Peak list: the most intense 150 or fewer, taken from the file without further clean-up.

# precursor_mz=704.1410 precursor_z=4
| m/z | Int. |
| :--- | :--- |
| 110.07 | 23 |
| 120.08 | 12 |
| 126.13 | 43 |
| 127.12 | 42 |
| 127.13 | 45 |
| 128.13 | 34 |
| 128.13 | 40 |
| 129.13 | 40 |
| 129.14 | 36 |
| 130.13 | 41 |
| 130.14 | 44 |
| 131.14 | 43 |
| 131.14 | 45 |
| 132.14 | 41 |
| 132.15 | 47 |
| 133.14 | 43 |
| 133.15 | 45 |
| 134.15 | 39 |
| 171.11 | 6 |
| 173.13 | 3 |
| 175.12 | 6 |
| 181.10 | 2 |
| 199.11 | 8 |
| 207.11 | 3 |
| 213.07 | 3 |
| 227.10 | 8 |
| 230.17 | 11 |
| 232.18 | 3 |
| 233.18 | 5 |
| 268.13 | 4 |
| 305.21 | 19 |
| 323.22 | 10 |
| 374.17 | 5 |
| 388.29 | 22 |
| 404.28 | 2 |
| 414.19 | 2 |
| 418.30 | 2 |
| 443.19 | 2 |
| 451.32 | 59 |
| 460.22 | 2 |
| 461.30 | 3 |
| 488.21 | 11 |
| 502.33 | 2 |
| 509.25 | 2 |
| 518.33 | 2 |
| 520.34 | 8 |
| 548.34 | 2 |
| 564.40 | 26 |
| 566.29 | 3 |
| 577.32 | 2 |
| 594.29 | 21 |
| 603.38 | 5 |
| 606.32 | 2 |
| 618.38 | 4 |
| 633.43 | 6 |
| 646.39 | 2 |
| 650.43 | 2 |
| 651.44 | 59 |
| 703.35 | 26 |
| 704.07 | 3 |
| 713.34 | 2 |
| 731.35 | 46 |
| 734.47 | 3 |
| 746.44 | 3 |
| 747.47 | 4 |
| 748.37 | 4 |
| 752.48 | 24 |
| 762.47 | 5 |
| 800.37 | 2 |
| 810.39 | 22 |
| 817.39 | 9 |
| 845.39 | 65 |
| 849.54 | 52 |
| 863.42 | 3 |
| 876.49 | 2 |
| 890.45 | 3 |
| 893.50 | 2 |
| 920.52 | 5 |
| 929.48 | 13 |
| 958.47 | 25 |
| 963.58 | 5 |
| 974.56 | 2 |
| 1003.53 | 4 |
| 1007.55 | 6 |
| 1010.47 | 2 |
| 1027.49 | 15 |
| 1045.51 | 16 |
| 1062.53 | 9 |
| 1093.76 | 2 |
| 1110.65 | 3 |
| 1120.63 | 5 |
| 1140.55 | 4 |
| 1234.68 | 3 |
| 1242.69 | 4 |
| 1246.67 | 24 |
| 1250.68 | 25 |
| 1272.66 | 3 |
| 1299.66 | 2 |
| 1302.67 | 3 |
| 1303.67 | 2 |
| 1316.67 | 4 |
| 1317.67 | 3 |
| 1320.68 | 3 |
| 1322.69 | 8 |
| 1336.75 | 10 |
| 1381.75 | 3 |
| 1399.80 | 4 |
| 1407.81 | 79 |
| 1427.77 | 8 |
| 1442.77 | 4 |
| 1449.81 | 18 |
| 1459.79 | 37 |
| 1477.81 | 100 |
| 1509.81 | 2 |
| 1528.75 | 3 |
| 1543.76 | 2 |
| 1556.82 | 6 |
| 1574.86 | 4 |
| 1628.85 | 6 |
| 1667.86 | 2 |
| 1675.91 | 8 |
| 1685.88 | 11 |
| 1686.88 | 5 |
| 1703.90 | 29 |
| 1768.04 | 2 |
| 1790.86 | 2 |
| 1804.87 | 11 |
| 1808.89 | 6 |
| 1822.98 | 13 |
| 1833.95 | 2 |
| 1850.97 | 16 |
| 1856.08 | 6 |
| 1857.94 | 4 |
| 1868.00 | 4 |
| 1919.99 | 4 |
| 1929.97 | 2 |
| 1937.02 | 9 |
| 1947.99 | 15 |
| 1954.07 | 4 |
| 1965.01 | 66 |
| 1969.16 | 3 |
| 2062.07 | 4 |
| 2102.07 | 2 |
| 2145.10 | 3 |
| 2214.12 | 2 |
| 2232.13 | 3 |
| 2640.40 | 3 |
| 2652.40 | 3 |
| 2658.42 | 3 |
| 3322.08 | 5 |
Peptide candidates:
1. [+304.2071]-C[+57.0215]EHNLSK[+304.2071]PEFNPTSIK[+304.2071] - firm
Modified residues: a TMTpro tag on the N-terminus, carbamidomethylation on C1, a TMTpro tag on K7 and a TMTpro tag on K16; Elemental formula: C106[13C]21H204N26[15N]6O36S; Theoretical neutral mass: 2812.5363 Da; Precursor error: -0.5 ppm; Explained intensity: 75%; Bonds covered: 14 of 15; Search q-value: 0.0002; Protein: Dynactin subunit 4 (Dctn4, Q9QUR2); Location: 287-302; Order taken from the database: C1-E2
Annotation: b7 at 1477.81, b11 at 1965.01, b4 at 845.39, y3 at 651.44, y1 at 451.32, y5 at 849.54, tag reporter at 132.15, b3 at 731.35, tag reporter at 131.14, tag reporter at 127.13, tag reporter at 133.15, tag reporter at 130.14, tag reporter at 126.13, tag reporter at 133.14, tag reporter at 131.14, tag reporter at 127.12, tag reporter at 132.14, tag reporter at 130.13, tag reporter at 128.13, tag reporter at 129.13, tag reporter at 134.15, b7-H2O at 1459.79, tag reporter at 129.14, tag reporter at 128.13, b9 at 1703.90, y2 at 564.40, b5 at 958.47, y4 at 752.48, imm(H) at 110.07, b2 at 594.29, intact tag at 305.21, a7 at 1449.81, b6 at 1045.51, b10 at 1850.97, b11-NH3 at 1947.99, b6-H2O at 1027.49, a10 at 1822.98, imm(F) at 120.08, int PEFN at 488.21, y9 at 1336.75, a11 at 1937.02, a4 at 817.39, a9 at 1675.91, int PE at 227.10, int PT at 199.11, int SK[+304.2071] at 520.34, int PT-CO at 171.11, y3-H2O at 633.43, y11 at 1856.08, y6 at 963.58, int PEF at 374.17, b12 at 2062.07, b8 at 1574.86, b14-H2O at 2232.13, a2 at 566.29, int SK[+304.2071]PE at 746.44, y4-H2O at 734.47, y7 at 1110.65, b13-H2O at 2145.10, y12 at 1969.16, b10-NH3 at 1833.95, int PT-H2O at 181.10, b3-H2O at 713.34, int SK[+304.2071]-H2O at 502.33, int FNPT at 460.22, b4-H2O++ at 414.19

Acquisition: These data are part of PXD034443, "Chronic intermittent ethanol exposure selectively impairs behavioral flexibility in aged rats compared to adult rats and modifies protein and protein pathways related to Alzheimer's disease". Source species: Rattus norvegicus. The sample: material: hippocampus; time: young adult (8 weeks old at start); tmt mix: ethanol gavage and water gavage rats; fraction: 7. Peptides were generated by digestion with trypsin. The instrument used was Q Exactive HF.